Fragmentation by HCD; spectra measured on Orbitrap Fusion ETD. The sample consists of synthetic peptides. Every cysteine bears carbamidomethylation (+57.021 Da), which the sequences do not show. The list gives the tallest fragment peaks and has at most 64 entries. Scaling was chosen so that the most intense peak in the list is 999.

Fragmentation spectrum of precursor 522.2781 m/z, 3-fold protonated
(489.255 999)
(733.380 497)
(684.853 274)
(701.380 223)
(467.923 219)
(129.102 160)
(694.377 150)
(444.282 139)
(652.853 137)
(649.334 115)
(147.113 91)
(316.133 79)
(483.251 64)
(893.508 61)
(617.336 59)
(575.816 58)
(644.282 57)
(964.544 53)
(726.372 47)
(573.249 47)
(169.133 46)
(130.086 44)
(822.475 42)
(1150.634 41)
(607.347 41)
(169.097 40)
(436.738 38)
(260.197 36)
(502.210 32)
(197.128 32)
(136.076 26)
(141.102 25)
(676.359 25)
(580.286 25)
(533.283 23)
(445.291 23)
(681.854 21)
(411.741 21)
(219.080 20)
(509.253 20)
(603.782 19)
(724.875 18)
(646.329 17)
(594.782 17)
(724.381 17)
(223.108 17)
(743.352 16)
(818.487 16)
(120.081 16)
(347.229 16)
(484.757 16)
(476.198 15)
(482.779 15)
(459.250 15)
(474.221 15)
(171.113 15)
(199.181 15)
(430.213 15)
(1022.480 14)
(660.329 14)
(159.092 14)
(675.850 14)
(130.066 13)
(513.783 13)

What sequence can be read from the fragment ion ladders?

Precursor m/z 522.2781, charge 3+, neutral mass 1563.812 Da.

In the y series, reading runs from the C-terminus and begins at water plus a proton (19.018):
y1 147.113: +128.095 = K
y2 260.197: +113.084 = L/I
y3 347.229: +87.032 = S
y4 444.282: +97.053 = P
y5 607.347: +163.065 = Y
y6 694.377: +87.030 = S
y7 822.475: +128.098 = K
y8 893.508: +71.033 = A
y9 964.544: +71.036 = A
y10 1150.634: +186.090 = W
Subtracting the last y ion from MH+: 414.19 = residues left unassigned

Here is the b series, read from the N-terminus and starting from a proton (1.007):
b2 197.128: +196.121 = a mass that would fit P + V
b 743.352: +546.224 = residues left unassigned

Given the precursor mass, the b ion at 197.128 and the y ion at 1150.634 break bonds that are 218.07 apart: a mass that would fit A + M(+15.99), or M + S

So far the sequence reads <196.121><218.07>WAAKSYPSLK, with masses in place of the unread parts. Any L could be I.

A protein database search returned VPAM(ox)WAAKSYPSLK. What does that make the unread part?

VP accounts for the 196.121 gap (calc. 196.121).
AM(ox) accounts for the 218.07 gap (calc. 218.073).
Calculated mass 1563.812 Da; observed 1563.812 Da.

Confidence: firm
Fragment assignments: 129.102 (y(1)-H2O), 130.086 (y(1)-NH3), 136.076 (Imm-Y), 141.102 (int. PA-CO), 147.113 (y(1)), 159.092 (Imm-W), 169.097 (int. PA), 169.133 (a(2)), 197.128 (b(2)), 219.080 (int. AM(ox)), 260.197 (y(2)), 316.133 (int. PAM(ox)), 347.229 (y(3)), 411.741 (y(7)^2), 444.282 (y(4)), 445.291 (y(4)+i), 476.198 (int. AM(ox)WA), 482.779 (y(9)^2), 489.255 (y(13)^3), 502.210 (int. PAM(ox)W), 573.249 (int. PAM(ox)WA), 575.816 (y(10)^2), 607.347 (y(5)), 617.336 (y(11)-CH4SO^2), 644.282 (int. PAM(ox)WAA), 649.334 (y(11)^2), 652.853 (y(12)-CH4SO^2), 675.850 (y(12)-H2O^2), 684.853 (y(12)^2), 694.377 (y(6)), 701.380 (y(13)-CH4SO^2), 724.381 (y(13)-H2O^2), 724.875 (y(13)-H2O^2+i), 733.380 (y(13)^2), 743.352 (b(7)), 822.475 (y(7)), 893.508 (y(8)), 964.544 (y(9)), 1150.634 (y(10))